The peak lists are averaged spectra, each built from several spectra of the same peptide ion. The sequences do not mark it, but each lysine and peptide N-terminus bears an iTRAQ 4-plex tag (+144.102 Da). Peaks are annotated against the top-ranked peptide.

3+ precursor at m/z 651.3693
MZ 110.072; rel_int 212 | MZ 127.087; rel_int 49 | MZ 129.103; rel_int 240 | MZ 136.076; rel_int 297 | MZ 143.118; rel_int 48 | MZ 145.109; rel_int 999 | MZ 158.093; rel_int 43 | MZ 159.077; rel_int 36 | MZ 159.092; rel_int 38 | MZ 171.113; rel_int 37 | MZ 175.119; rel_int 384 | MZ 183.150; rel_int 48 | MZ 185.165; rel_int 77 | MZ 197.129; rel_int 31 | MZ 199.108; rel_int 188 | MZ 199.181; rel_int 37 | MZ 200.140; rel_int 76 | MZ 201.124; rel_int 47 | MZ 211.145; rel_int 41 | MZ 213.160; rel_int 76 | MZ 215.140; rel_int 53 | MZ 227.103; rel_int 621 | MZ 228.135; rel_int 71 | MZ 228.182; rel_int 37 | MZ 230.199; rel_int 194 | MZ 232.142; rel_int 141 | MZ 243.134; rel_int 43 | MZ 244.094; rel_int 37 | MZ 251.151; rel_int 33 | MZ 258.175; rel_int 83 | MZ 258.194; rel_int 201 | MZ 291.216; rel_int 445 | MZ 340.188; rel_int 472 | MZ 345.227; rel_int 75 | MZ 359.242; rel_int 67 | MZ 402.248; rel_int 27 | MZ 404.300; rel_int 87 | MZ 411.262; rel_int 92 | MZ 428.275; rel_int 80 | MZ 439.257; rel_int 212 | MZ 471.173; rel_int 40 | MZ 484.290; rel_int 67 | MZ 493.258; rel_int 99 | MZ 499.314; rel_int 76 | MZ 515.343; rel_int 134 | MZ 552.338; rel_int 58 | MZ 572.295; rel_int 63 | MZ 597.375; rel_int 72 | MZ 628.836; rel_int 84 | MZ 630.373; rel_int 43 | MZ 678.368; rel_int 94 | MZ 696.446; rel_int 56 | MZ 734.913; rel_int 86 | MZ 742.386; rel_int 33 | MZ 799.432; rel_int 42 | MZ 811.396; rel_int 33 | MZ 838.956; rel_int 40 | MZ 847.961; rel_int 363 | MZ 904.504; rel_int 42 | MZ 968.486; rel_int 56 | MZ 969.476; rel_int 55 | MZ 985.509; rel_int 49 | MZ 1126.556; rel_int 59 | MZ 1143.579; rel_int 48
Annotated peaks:
- 175.119: y1 +R
- 515.343: y4 +ALR
- 258.175: y4(2+)
- 630.373: y5 +D
- 985.509: y8 +PEE
- 493.258: y8(2+)
- 1143.579: y10 +GT
- 572.295: y10(2+)
- 628.836: y11(2+) +I
- 678.368: y12(2+) +V
- 734.913: y13(2+) +I
- 799.432: y14(2+) +E
- 847.961: y15(2+) +P
- 258.194: b1 +I
- 484.290: b3 +PE
- 597.375: b4 +I
- 696.446: b5 +V
- 158.093: y1-NH3
- 742.386: y6-NH3
- 968.486: y8-NH3
- 1126.556: y10-NH3
- 838.956: y15-H2O(2+)
- 230.199: a1
- 340.188: int. PEI
- 439.257: int. PEIV
- 471.173: int. PEED
- 552.338: int. PEIVI
- 145.109: cleaved tag
- 969.476: y8-NH3 isotope
Candidate: IPEIVIGTPEEDALRR
Assignment confidence: 0.99
PTMs: only the fixed ones
Intensity explained: 54%
Bonds covered: 10 of 15
Order not fixed by the main ion series: G7-T8, P9-E11, A13-R15

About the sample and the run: Derived from Plasmodium falciparum. How were the ions fragmented? By HCD.